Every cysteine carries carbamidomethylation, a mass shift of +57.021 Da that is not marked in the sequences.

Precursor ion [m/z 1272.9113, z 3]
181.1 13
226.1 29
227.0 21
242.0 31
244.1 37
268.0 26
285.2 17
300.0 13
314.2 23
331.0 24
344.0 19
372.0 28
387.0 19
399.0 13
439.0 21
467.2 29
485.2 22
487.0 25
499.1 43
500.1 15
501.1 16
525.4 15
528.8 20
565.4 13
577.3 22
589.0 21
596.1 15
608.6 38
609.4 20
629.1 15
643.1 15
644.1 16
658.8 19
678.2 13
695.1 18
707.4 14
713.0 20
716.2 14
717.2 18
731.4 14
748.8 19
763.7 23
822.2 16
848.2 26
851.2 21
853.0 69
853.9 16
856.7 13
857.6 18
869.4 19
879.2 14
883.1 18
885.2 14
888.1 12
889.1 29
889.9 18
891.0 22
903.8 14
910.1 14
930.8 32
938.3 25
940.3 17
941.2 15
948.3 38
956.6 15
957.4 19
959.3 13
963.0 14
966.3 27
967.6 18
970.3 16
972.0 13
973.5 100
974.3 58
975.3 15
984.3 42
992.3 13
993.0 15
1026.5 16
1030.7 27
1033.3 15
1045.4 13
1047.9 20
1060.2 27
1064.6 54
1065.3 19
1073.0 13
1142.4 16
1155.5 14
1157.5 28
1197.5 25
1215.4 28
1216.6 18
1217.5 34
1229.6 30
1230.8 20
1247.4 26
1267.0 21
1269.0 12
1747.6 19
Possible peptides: {"YSPTSPTYSPPSPSYDGSPGSPQYTPGSPQYSPASPK": "fairly high"}
Elemental formula: C171H242N40O60 | Share of listed intensity explained: 25% | Bond coverage: 9 of 36 | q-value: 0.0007
Fragment assignments: [(244.1, "y2"), (331.0, "y3"), (499.1, "y5"), (1215.4, "y12"), (608.6, "y12 2+"), (658.8, "y13 2+"), (853.0, "y16 2+"), (973.5, "y19 2+"), (1045.4, "y21 2+"), (984.3, "b9"), (1197.5, "y12-H2O"), (716.2, "b7-H2O"), (879.2, "b8-H2O"), (966.3, "b9-H2O"), (1047.9, "b21-H2O 2+"), (1267.0, "parent-H2O 3+"), (500.1, "y5 isotope")]

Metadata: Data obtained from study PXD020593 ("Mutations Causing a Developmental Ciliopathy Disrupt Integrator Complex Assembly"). The study covers Drosophila melanogaster and Homo sapiens. The digest was prepared with trypsin. These spectra were measured on Orbitrap Fusion. MS2 resolution: low (0.5 m/z tolerance).